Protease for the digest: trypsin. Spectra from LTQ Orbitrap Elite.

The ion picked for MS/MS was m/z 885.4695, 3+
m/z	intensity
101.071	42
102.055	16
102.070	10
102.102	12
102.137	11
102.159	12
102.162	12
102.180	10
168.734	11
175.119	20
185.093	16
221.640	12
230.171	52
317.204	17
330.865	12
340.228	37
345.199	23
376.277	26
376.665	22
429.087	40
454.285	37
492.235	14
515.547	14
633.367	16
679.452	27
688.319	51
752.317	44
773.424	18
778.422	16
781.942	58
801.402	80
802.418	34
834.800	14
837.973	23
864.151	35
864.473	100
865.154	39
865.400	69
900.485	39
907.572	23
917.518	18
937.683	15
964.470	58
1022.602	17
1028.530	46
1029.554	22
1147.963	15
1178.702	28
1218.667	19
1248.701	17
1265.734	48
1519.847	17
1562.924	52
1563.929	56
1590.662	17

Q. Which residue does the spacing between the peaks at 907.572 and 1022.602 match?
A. With a residue mass of 115.027, aspartate (D) matches the gap of 115.030.

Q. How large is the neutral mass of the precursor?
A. Result 2653.387 Da; calc: (m/z − 1.00728) × 3.

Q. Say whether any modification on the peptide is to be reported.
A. Yes, modified as follows: a TMT 6/10/11-plex tag on the N-terminus, oxidation on M2 and a TMT 6/10/11-plex tag on K17.

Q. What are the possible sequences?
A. {"(tmt)-DM(ox)MELVQPSISGVDLDK(tmt)FR": "95%"}

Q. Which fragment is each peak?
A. 101.071 is Q immonium, 102.055 is E immonium, 175.119 is y1, 230.171 is tag ion, 317.204 is a1, 340.228 is y3^2, 345.199 is b1, 454.285 is y5^2, 492.235 is b2, 633.367 is y9^2, 679.452 is y3, 688.319 is b4-CH4SO, 752.317 is b4, 773.424 is y12-NH3^2, 781.942 is y12^2, 801.402 is b5-CH4SO, 865.400 is b5, 907.572 is y5, 964.470 is b6, 1022.602 is y6, 1028.530 is b7-CH4SO, 1248.701 is y9-NH3

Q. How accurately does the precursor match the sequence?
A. Error in ppm: +0.2 (calculated m/z 885.4693).

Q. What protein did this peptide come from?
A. Secretagogin (Scgn, Q6R556), residues 228 to 246.

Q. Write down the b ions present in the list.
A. b1, b2, b4, b5 and b6.